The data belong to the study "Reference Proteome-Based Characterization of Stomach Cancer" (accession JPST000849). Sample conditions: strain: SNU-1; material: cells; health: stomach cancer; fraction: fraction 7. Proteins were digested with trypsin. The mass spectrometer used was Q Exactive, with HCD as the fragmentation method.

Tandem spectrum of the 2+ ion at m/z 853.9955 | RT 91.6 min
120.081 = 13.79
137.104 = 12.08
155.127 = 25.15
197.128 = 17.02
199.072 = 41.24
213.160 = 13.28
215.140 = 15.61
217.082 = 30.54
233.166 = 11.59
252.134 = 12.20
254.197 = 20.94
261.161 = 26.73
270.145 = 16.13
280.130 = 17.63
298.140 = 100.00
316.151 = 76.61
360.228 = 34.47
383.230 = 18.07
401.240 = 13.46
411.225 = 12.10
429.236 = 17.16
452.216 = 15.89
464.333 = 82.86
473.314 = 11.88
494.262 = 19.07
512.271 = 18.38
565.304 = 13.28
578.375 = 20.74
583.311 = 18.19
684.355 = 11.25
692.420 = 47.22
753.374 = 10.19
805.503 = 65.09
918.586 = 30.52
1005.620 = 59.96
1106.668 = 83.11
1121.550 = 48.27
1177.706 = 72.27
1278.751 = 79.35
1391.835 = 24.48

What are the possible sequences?
  ESVLTATSILNNPIVK[Label:13C(6)15N(2)] (0.99)

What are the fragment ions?
y1 at 155.127, int. LT-H2O at 197.128, b2-H2O at 199.072, int. VL at 213.160, int. LT at 215.140, b2 at 217.082, y2 at 254.197, b3-H2O at 298.140, b3 at 316.151, a4 at 401.240, b4-H2O at 411.225, b4 at 429.236, y4 at 464.333, b5-H2O at 512.271, y5 at 578.375, b6-H2O at 583.311, b7-H2O at 684.355, y6 at 692.420, y7 at 805.503, y8 at 918.586, y9 at 1005.620, y10 at 1106.668, y11 at 1177.706, y12 at 1278.751, y13 at 1391.835

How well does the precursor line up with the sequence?
The error is +3.5 ppm, given a calculated m/z of 853.9926.

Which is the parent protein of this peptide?
DBIRD complex subunit ZNF326 (ZNF326, Q5BKZ1), residues 444 to 459.